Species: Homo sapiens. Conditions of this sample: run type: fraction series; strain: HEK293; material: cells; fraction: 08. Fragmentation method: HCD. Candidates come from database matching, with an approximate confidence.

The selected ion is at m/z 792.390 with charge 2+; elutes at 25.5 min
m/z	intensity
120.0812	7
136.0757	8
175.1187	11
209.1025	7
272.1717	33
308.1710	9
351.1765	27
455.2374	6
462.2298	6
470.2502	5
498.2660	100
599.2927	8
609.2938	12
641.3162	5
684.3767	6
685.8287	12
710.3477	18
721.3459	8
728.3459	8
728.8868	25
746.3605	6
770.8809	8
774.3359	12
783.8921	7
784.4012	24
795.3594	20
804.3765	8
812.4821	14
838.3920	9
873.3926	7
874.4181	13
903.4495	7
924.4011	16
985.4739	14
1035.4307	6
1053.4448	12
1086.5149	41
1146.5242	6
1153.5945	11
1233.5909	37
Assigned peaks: y1 +R (175.1187), y2 +P (272.1717), y4 +PE (498.2660), y6 +PD (710.3477), y8 +FQ (985.4739), y10 +FT (1233.5909), y11(2+) +H (685.8287), y12(2+) +A (721.3459), b3 +[+43.0058]-VAH (351.1765), b5 +FT (599.2927), b6 +F (746.3605), b7 +Q (874.4181), b6-H2O (728.3459), AH internal (209.1025), F immonium (120.0812)
Peptide: [+43.0058]-VAHFTFQPDPEPR
Confidence: 90%
Also possible: -
PTMs: carbamylation on the N-terminus | Chemical formula: C72H102N20O21 | Explained intensity: 52% | Bonds covered: 9 of 12 | Observed mass: 1582.765 Da | Stretches of unproven order: F4-T5, P8-D9, P10-E11